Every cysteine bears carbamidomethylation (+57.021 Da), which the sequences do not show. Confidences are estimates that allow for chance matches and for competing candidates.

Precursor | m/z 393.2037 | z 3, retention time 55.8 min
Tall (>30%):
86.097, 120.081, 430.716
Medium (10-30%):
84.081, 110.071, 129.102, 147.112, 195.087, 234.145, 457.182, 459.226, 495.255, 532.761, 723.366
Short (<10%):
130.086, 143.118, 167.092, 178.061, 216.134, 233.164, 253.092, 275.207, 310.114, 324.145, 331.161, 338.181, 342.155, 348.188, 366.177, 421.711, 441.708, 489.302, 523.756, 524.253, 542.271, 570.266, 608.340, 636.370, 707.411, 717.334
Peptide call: IFGHDIFNSK [almost certain]
Mass error: -3.0 ppm | Neutral mass: 1176.589 Da
Fragment ions:
- imm. L/I, 86.097
- imm. F, 120.081
- y7 2+, 430.716
- imm. H, 110.071
- y1-H2O, 129.102
- y6, 723.366
- imm. K-NH3, 84.081
- y8 2+, 459.226
- y2, 234.145
- y9 2+, 532.761
- int(GH), 195.087
- y1, 147.112
- y4, 495.255
- int(FGHD), 457.182
- y5, 608.340
- y1-NH3, 130.086
- int(FGH), 342.155
- int(HD), 253.092
- b5, 570.266
- y3, 348.188
- int(GHD), 310.114
- int(GH-CO), 167.092
- a2, 233.164
- y2-H2O, 216.134
- y3-NH3, 331.161
- a5, 542.271
- y9-NH3 2+, 524.253
- y9-H2O 2+, 523.756
- int(HDI), 366.177
- y7-H2O 2+, 421.711

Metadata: Organism: Segatella baroniae B14. Recorded for this sample: strain: B14; material: cells; medium: M2-B. The digestion used trypsin. Spectra were recorded on Q Exactive HF using HCD fragmentation.